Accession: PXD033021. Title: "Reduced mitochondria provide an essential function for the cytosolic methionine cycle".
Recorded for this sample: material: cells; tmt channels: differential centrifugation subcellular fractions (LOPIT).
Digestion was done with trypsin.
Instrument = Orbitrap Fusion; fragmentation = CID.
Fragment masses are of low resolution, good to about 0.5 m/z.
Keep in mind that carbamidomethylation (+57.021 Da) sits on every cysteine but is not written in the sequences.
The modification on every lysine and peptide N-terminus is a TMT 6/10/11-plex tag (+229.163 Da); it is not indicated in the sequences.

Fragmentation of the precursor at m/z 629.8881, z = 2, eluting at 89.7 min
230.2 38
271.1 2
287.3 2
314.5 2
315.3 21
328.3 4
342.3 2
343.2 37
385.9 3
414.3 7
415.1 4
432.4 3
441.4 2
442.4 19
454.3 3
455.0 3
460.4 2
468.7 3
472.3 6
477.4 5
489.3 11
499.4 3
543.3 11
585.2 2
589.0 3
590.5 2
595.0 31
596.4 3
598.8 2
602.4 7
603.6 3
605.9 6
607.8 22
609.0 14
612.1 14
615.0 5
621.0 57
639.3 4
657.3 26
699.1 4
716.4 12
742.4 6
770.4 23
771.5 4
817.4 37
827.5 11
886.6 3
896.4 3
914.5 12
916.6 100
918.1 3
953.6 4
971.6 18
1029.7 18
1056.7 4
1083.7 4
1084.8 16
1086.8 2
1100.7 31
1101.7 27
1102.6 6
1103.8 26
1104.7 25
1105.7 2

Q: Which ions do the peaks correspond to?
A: a1 = 315.3, y3-NH3 = 328.3, b1 = 343.2, y4 = 432.4, b2 = 442.4, y5-NH3 = 472.3, y5 = 489.3, b3 = 543.3, y6 = 602.4, p-H2O(2+) = 621.0, b4 = 657.3, y7 = 716.4, b5 = 770.4, b5 13C = 771.5, y8 = 817.4, b6 = 827.5, a7 = 886.6, b7 = 914.5, y9 = 916.6, b8-H2O = 953.6, b8 = 971.6, a9 = 1056.7, b9 = 1084.8

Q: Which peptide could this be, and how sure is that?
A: IVTNIGSGLR
Estimated confidence: near certain, 99%